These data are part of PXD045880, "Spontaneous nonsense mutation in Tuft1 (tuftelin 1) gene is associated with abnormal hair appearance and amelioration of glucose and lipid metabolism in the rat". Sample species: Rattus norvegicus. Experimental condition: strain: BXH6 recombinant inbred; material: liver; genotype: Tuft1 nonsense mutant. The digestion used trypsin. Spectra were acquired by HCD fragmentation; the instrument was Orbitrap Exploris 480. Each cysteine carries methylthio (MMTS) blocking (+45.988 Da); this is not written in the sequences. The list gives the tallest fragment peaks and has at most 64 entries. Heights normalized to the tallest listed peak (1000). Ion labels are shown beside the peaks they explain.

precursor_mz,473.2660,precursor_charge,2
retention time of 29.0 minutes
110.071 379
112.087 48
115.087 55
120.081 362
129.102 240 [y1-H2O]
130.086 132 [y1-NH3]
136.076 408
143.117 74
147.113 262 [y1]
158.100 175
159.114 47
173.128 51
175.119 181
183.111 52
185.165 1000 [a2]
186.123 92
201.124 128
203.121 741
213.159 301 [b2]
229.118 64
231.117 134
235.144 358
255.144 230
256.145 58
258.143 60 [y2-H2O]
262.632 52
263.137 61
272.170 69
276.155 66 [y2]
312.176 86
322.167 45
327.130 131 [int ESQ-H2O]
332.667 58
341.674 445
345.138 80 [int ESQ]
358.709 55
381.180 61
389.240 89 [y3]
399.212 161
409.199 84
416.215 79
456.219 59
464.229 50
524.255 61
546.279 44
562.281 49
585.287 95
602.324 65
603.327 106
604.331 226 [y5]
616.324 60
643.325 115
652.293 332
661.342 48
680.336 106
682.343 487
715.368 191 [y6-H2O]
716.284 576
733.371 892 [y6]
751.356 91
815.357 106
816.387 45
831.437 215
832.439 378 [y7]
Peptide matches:
#1 LVESQLEK 99%
Modifications: none
Calculated monoisotopic mass: 944.5179 Da
Error: -0.4 ppm
Matched intensity: 35%
Bond coverage: 6 of 7
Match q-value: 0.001
From protein: Asialoglycoprotein receptor 1 (Asgr1, P02706)
Residues: 103-110
Organism: Rattus norvegicus
Observed mass: 944.517 Da